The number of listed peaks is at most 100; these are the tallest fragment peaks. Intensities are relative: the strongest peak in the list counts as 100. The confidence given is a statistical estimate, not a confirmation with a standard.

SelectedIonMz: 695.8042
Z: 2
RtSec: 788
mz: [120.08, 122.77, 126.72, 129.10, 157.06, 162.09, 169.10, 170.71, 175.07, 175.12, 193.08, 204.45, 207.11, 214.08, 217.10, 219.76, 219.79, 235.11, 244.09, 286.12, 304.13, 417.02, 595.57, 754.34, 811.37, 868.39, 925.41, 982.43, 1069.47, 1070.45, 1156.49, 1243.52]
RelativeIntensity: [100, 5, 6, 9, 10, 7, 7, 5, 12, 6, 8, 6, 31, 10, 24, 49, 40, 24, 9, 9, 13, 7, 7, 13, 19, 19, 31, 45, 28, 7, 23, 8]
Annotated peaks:
imm. F	120.08
y2-H2O	175.07
y2	193.08
a2	207.11
b2-H2O	217.10
b2	235.11
b3-H2O	304.13
y8	754.34
y9	811.37
y10	868.39
y11	925.41
y12	982.43
y13	1069.47
y14	1156.49
y15	1243.52
Top candidate: FSSSGGGGGGGRFSSS (99%)
Modified residues: none | Formula: C56H83N19O23 | Theoretical neutral mass: 1389.5909 Da | Mass error: +2.1 ppm | Explained intensity: 66% | Cleavages seen: 9 of 15 | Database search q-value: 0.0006 | Protein match: Keratin, type I cytoskeletal 9 (KRT9, P35527) | Location: 35-50 | Observed mass: 1389.594 Da

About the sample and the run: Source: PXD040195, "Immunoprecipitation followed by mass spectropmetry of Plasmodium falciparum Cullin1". Taxonomy: Plasmodium falciparum 3D7. Recorded for this sample: material: parasite lysate (asexual erythrocytic stages); genotype: PfCullin-1 GFP knock-in; treatment: GFP-Trap immunoprecipitation; time: asynchronous culture; medium: RPMI 1640-albumax with human erythrocytes; extract: GFP-Trap eluate, in-gel tryptic digest. The protease here was trypsin. The instrument in this experiment was Q Exactive HF; ions were fragmented by HCD.